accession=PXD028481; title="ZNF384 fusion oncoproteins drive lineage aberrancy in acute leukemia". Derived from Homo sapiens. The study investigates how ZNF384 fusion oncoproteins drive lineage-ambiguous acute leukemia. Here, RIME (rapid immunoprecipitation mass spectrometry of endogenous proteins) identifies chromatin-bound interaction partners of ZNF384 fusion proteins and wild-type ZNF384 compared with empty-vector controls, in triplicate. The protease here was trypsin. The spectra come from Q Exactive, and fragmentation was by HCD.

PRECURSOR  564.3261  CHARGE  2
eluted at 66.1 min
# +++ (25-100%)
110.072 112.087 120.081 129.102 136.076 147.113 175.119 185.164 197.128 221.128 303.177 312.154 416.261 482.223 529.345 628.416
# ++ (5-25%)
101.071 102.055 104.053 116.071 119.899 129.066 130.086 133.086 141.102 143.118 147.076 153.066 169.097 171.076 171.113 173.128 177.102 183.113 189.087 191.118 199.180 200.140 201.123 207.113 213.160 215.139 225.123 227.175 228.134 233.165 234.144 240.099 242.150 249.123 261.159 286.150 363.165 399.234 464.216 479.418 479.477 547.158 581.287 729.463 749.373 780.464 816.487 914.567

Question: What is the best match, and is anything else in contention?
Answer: (-17.03)-QLSSTVLLQR [99%]

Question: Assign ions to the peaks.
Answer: 101.071: immonium Q, 112.087: immonium R-NH3, 175.119: y1, 197.128: a2, 207.113: b2-H2O, 225.123: b2, 286.150: y2-NH3, 303.177: y2, 312.154: b3, 399.234: y3-NH3, 416.261: y3, 482.223: b5-H2O, 529.345: y4, 581.287: b6-H2O, 628.416: y5, 729.463: y6, 816.487: y7

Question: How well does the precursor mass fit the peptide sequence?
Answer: Calculated m/z 564.3246 implies an error of +2.7 ppm.

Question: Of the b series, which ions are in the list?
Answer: b2 and b3.

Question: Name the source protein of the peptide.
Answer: E3 SUMO-protein ligase PIAS1 (PIAS1, O75925), residues 287 to 296.

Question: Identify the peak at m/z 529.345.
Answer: Peak m/z 529.345 -> y4: the last 4 residues (LLQR), charge 1+.